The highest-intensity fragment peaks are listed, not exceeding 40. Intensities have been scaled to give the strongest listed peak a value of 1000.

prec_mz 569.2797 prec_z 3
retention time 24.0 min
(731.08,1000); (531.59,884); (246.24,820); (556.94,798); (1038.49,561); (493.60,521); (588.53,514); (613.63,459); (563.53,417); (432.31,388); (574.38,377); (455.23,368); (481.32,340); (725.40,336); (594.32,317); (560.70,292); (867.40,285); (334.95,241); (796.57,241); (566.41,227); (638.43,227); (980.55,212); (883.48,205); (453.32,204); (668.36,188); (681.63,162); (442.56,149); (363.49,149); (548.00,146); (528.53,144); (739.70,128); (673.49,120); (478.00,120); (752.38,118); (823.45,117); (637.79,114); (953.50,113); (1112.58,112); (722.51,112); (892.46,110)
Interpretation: LDDHLGTASAGHVADAR
Reliability: 0.99
Precursor mass error: -0.4 ppm
Bond coverage: 13 of 16
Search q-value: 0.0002
Neutral mass: 1704.817 Da
Residues the ladder does not order: L1-D2, D3-H4, A16-R17
Matched peaks:
| m/z | ion |
|---|---|
| 246.24 | y(2) |
| 334.95 | y(6)^2 |
| 363.49 | y(7)^2 |
| 432.31 | y(4) |
| 442.56 | y(9)^2 |
| 453.32 | a(4) |
| 478.00 | y(10)^2 |
| 481.32 | b(4) |
| 493.60 | y(15)^3 |
| 528.53 | y(11)^2 |
| 548.00 | y(12)-H2O^2 |
| 556.94 | y(12)^2 |
| 563.53 | prec-H2O^3 |
| 588.53 | b(12)^2 |
| 594.32 | b(5) |
| 613.63 | y(13)^2 |
| 637.79 | b(13)^2 |
| 668.36 | y(6) |
| 673.49 | b(14)^2 |
| 725.40 | y(7) |
| 731.08 | b(15)^2 |
| 739.70 | y(15)^2 |
| 752.38 | b(7) |
| 796.57 | y(8) |
| 823.45 | b(8) |
| 883.48 | y(9) |
| 892.46 | b(9)-H2O |
| 1038.49 | b(11) |
| 1112.58 | y(12) |

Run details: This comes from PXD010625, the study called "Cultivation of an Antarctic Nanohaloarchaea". Recorded for this sample: run type: fraction series; organism: Candidatus Nanohaloarchaeum antarcticus with Halorubrum lacusprofundi (enrichment co-culture); material: cells (whole cell protein extract); extract: SDS-PAGE gel slice, in-gel trypsin digest; fraction: gel slice below 52 kDa. The sample was digested using trypsin. MS/MS acquired on Orbitrap Fusion Lumos. Low-resolution MS/MS; allow 0.5 m/z on fragment masses.